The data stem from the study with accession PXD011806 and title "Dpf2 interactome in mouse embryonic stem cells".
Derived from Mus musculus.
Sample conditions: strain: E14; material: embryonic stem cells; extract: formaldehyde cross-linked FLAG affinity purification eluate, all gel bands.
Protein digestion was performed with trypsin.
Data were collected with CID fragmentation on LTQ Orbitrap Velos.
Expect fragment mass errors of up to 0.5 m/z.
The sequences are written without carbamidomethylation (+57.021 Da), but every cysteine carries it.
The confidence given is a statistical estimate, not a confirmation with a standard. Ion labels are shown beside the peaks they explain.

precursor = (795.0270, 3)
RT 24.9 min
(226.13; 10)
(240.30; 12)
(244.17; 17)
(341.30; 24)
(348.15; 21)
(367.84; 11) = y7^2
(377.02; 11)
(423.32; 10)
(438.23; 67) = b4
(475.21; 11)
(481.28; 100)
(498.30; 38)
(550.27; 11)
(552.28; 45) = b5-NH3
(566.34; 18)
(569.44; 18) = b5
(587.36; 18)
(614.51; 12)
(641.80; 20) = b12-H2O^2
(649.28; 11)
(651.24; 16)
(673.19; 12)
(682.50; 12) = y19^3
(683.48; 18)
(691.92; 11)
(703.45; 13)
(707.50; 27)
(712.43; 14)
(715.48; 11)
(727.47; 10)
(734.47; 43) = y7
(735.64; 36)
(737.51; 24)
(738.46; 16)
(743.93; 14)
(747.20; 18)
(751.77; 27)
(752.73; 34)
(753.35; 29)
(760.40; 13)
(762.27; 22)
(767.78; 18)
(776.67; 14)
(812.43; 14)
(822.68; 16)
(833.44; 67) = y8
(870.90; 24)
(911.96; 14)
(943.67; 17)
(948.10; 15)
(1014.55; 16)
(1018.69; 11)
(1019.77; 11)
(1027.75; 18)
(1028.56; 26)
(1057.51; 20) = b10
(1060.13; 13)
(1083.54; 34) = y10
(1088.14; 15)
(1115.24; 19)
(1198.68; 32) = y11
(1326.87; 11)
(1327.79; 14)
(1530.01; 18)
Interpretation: H[Oxidation]QGVMVGM[Oxidation]GQKDSYVGDEAQSK
How sure: 20%
Close rivals: HQGVM[Oxidation]VGM[Oxidation]GQKDSYVGDEAQSK, probability 15%; other, probability 65%
The doubt is over which residue is modified.
Observed mass: 2382.059 Da